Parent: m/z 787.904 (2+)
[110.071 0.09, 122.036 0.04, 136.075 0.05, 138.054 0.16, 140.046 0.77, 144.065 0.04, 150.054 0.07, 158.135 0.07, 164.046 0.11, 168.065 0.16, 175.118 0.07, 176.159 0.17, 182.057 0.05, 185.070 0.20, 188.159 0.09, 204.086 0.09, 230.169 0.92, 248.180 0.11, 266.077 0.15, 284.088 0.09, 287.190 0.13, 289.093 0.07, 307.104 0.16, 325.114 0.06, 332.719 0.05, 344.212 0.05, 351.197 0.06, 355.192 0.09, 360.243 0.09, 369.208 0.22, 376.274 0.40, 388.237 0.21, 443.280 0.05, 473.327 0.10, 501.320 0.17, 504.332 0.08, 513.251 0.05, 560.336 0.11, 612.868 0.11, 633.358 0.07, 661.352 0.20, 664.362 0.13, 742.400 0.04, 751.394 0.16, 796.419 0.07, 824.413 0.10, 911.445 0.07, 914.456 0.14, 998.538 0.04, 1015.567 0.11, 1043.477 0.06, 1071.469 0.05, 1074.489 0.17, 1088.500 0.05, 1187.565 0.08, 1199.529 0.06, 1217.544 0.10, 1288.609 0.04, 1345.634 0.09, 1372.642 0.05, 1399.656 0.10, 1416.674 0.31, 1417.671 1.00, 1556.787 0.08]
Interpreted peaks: {"376.274": "y1 +K(tmt)", "504.332": "y2 +Q", "664.362": "y3 +C(cam)", "751.394": "y4 +S", "914.456": "y5 +Y", "1074.489": "y6 +C(cam)", "1187.565": "y7 +L", "1288.609": "y8 +T", "287.190": "b1 +(tmt)-G", "388.237": "b2 +T", "501.320": "b3 +L", "661.352": "b4 +C(cam)", "824.413": "b5 +Y", "911.445": "b6 +S", "1071.469": "b7 +C(cam)", "1199.529": "b8 +Q", "360.243": "a2", "473.327": "a3", "633.358": "a4", "796.419": "a5", "1043.477": "a7", "136.075": "imm. Y", "230.169": "whole tag"}
Interpretation: (tmt)-GTLC(cam)YSC(cam)QK(tmt) - 99%
Modified residues: a TMT 6/10/11-plex tag on the N-terminus, carbamidomethylation on C4, carbamidomethylation on C7 and a TMT 6/10/11-plex tag on K9
Molecular formula: C61[13C]8H113N15[15N]2O20S2
Monoisotopic mass: 1573.7998 Da
Source protein: LIM zinc-binding domain-containing protein (NEMVEDRAFT_v1g104924, A7S548)
Location: 200-208
Species: Nematostella vectensis

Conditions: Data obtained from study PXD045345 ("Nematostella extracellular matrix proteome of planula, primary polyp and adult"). Sample from Nematostella vectensis. Protease for the digest: trypsin. Source instrument: Q Exactive.